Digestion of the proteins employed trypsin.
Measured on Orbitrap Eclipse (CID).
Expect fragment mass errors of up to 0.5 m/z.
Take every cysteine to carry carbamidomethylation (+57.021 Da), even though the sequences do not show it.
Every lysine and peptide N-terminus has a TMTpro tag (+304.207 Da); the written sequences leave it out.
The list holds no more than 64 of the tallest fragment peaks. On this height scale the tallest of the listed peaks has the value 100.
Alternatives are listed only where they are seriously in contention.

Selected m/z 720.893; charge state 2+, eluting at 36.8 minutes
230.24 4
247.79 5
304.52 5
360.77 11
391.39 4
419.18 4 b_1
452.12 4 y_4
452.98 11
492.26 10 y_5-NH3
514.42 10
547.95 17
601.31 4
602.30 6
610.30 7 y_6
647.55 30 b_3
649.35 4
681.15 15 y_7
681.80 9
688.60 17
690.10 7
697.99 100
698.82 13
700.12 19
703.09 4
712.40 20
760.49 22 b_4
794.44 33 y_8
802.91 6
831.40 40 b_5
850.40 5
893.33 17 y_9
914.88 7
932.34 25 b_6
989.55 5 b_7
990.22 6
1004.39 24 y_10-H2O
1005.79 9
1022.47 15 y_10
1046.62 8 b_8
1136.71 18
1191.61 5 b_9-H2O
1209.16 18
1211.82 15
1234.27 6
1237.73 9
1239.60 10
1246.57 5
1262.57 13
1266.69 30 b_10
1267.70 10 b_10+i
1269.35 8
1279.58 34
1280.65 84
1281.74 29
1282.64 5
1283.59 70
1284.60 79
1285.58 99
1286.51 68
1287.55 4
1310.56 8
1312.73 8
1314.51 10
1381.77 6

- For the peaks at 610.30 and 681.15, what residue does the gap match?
  Taking the difference yields 70.85, in agreement with alanine (A), residue mass 71.04.

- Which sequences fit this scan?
  NT[+27.9949]VIATGGYGR, 0.90

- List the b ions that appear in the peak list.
  b1, b3, b4, b5, b6, b7, b8 and b10.

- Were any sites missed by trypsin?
  Missed sites: 0.